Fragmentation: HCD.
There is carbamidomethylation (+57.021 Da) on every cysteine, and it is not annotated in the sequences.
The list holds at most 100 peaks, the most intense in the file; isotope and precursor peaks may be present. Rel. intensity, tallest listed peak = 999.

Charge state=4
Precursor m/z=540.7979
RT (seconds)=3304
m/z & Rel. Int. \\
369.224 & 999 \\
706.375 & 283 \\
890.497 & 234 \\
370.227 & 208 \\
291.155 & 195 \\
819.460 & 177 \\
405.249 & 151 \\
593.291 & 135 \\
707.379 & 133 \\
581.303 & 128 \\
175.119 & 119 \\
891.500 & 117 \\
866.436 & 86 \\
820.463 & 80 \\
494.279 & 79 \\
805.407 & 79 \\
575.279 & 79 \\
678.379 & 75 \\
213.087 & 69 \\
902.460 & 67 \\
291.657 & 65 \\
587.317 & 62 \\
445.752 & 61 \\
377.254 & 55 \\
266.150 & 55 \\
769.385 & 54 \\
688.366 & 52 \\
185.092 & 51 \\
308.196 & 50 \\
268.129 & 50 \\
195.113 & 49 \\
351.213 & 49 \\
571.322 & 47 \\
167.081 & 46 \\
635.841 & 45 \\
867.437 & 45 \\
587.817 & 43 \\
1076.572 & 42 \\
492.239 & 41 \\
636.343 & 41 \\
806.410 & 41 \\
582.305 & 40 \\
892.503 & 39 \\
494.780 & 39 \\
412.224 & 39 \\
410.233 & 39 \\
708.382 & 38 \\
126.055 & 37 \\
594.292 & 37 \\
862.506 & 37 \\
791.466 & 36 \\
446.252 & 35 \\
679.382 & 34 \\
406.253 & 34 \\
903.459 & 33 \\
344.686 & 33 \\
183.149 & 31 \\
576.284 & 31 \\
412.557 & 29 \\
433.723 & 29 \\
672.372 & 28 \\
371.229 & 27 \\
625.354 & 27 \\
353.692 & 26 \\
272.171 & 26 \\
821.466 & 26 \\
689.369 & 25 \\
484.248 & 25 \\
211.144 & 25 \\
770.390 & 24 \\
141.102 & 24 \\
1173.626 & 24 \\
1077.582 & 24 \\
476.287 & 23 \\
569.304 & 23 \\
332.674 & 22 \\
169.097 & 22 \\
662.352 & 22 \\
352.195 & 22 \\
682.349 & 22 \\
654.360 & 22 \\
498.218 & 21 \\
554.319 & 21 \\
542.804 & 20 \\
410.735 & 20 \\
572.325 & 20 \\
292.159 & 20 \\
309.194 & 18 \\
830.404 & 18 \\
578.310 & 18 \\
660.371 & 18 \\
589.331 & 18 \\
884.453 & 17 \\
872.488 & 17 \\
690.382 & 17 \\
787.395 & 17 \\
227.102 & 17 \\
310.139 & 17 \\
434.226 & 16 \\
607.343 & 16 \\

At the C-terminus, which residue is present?
R = arginine.

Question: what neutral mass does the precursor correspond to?
Evaluating 4 × (m/z − 1.00728) gives 2159.162 Da.

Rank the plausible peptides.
{"PPAPETLLAPPPLPSTPDPPR": "99%"}

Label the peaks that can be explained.
y3 = 369.224 | b7 = 706.375 | b9 = 890.497 | y3 M+1 = 370.227 | y5++ = 291.155 | b8 = 819.460 | PPPL internal = 405.249 | b6 = 593.291 | b7 M+1 = 707.379 | y5 = 581.303 | y1 = 175.119 | b9 M+1 = 891.500 | y8 = 866.436 | b8 M+1 = 820.463 | b6-H2O = 575.279 | a7 = 678.379 | PD internal = 213.087 | y5++ M+1 = 291.657 | y11++ = 587.317 | b3 = 266.150 | y7 = 769.385 | b7-H2O = 688.366 | PS internal = 185.092 | PPL internal = 308.196 | b2 = 195.113 | y3-H2O = 351.213 | PS-H2O internal = 167.081 | y12++ = 635.841 | y8 M+1 = 867.437 | y11++ M+1 = 587.817 | y10 = 1076.572 | y12++ M+1 = 636.343 | y5 M+1 = 582.305 | b9 M+2 = 892.503 | b7 M+2 = 708.382 | b6 M+1 = 594.292 | a9 = 862.506 | a8 = 791.466 | a7 M+1 = 679.382 | PPPL internal M+1 = 406.253 | PL-CO internal = 183.149 | b6-H2O M+1 = 576.284 | y8++ = 433.723 | y3 M+2 = 371.229 | PETLLA internal = 625.354 | y2 = 272.171 | b8 M+2 = 821.466 | b7-H2O M+1 = 689.369 | y4 = 484.248 | PL internal = 211.144 | y7 M+1 = 770.390 | PA-CO internal = 141.102 | y11 = 1173.626 | y10 M+1 = 1077.582 | y6-H2O++ = 332.674 | PA internal = 169.097 | y13-H2O++ = 662.352 | y3-NH3 = 352.195 | y6 = 682.349 | PSTPD internal = 498.218 | PETLL internal = 554.319 | y5++ M+2 = 292.159 | y11-H2O++ = 578.310 | PPPLPS internal = 589.331 | b9-H2O = 872.488 | PE internal = 227.102 | PDP internal = 310.139 | y8++ M+1 = 434.226

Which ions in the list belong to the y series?
y1, y2, y3, y4, y5, y6, y7, y8, y10, y11 and y12.

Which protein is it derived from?
Proline and serine-rich protein 2 (PROSER2, Q86WR7), residues 152 to 172.

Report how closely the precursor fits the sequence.
Theoretical m/z 540.7979; mass error -0.1 ppm.